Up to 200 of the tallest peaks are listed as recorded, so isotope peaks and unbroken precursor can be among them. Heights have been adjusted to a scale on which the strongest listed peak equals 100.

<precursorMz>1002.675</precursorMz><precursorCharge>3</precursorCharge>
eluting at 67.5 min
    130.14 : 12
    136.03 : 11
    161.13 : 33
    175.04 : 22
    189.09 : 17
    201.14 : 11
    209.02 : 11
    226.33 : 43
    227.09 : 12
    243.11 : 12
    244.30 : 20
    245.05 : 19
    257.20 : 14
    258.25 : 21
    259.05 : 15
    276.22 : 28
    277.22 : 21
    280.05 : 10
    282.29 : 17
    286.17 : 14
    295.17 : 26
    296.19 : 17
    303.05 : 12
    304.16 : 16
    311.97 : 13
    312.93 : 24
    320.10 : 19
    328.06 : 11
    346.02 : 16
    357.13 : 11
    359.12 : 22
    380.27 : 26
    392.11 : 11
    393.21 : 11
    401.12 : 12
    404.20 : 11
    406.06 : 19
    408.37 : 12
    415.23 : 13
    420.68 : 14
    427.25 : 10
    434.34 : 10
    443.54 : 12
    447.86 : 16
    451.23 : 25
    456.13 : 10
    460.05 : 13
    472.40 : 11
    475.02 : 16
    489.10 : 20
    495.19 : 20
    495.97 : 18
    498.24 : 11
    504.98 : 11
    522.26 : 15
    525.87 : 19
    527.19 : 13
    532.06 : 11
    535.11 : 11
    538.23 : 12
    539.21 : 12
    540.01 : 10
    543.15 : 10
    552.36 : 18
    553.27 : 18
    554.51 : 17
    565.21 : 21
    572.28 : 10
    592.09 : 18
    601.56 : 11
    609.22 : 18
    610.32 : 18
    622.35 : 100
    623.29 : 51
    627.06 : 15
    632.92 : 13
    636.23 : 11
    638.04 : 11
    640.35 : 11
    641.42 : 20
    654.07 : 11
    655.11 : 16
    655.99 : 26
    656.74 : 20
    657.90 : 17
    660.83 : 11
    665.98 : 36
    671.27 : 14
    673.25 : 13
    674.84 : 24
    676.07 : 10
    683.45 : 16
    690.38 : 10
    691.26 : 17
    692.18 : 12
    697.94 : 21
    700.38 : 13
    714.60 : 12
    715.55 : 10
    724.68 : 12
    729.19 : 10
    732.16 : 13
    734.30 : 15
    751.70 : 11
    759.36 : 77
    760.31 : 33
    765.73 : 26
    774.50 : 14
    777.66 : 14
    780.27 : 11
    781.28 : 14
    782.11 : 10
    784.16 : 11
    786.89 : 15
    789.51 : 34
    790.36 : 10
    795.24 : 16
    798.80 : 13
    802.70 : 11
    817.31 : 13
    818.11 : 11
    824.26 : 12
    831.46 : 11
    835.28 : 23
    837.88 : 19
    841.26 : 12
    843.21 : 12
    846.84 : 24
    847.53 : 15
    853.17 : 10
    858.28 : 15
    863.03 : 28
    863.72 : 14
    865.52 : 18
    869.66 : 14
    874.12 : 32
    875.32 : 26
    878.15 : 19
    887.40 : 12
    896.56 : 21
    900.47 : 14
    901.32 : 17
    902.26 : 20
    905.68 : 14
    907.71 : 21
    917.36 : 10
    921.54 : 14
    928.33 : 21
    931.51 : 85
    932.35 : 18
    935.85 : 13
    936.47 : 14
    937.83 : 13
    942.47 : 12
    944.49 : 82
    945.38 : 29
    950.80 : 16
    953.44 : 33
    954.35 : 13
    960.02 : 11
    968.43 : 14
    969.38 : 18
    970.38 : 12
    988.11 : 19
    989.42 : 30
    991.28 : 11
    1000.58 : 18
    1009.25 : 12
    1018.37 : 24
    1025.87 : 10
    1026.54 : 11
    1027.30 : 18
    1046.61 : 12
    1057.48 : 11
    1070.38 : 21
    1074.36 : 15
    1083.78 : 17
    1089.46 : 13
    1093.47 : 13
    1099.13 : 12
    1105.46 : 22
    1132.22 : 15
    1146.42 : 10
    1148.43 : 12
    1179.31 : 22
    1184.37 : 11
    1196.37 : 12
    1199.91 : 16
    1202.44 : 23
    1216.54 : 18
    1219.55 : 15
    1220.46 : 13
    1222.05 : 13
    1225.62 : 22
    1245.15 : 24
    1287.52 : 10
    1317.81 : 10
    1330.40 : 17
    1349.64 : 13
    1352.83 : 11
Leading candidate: GMNQS(+79.97)ENDDDENNDEDDDDHGNFER (0.99)
Mods: phosphorylation on S5
Chemical formula: C110H157N36O60PS
Calculated mass: 3004.9799 Da
Protein match: Transcription factor RLM1 (RLM1, Q12224)
Position in protein: 116-140
Taxon: Saccharomyces cerevisiae
Measured neutral mass: 3005.003 Da
Assigned peaks:
| m/z | ion |
|---|---|
| 161.13 | a2 |
| 175.04 | y1 |
| 189.09 | b2 |
| 226.33 | y3²⁺ |
| 303.05 | b3 |
| 304.16 | y2 |
| 451.23 | y3 |
| 565.21 | y4 |
| 622.35 | y5 |
| 623.29 | y5 isotope |
| 759.36 | y6 |
| 760.31 | y6 isotope |
| 789.51 | y13²⁺ |
| 824.26 | b7-NH3 |
| 841.26 | b7 |
| 858.28 | b8-H3PO4 |
| 968.43 | y16²⁺ |
| 989.42 | y8 |
| 1025.87 | y17²⁺ |
| 1219.55 | y10 |
| 1220.46 | y10 isotope |

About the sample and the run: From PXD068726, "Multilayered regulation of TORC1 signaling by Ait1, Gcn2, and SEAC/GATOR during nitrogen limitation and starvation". The sample comes from Saccharomyces cerevisiae. The study examines how the TORC1 regulators Ait1, Gcn2 and SEAC/GATOR tune TORC1 signalling in budding yeast as cells shift from glutamine to proline medium and then to complete nitrogen starvation. Phosphoproteomics, with total protein measured from the enrichment flow-through, is compared across mutant strains and nitrogen conditions. Peptides were generated by digestion with trypsin. Mass spectrometer: Orbitrap Fusion Lumos. Low-resolution MS/MS; allow 0.5 m/z on fragment masses.